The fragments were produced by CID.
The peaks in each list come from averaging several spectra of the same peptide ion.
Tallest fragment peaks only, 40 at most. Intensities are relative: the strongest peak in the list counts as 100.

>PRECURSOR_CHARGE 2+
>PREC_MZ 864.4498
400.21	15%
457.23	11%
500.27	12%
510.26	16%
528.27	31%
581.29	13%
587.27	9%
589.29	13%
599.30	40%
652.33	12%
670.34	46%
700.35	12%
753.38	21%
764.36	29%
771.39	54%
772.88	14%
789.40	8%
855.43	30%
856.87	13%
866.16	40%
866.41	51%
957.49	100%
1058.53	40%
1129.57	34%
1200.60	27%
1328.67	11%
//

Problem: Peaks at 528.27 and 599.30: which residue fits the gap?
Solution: The difference is 71.03, which corresponds to alanine (A), residue mass 71.04.

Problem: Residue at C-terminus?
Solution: R, that is, arginine.

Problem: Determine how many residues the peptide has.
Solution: 19 amino acid residues.

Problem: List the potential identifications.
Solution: LASGAGAAATPASIDAIDR
Reliability: confident

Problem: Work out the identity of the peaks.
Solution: y9 = 957.49; b10 = 771.39; b9 = 670.34; b8 = 599.30; y10 = 1058.53; y11 = 1129.57; b7 = 528.27; parent-H2O 2+ = 855.43; y12 = 1200.60; b10-H2O = 753.38; b7-H2O = 510.26; b5 = 400.21; b8-H2O = 581.29; y5 = 589.29; y15 2+ = 700.35; b9-H2O = 652.33; a7 = 500.27; b6 = 457.23; y14 = 1328.67; y7 = 789.40

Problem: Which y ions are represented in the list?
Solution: y5, y7, y9, y10, y11, y12, y14 and y15.

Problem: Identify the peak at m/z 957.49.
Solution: m/z: 957.49 | Ion: y9 | Description: the last 9 residues (PASIDAIDR), charge 1+

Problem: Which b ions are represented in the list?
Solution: b5, b6, b7, b8, b9 and b10.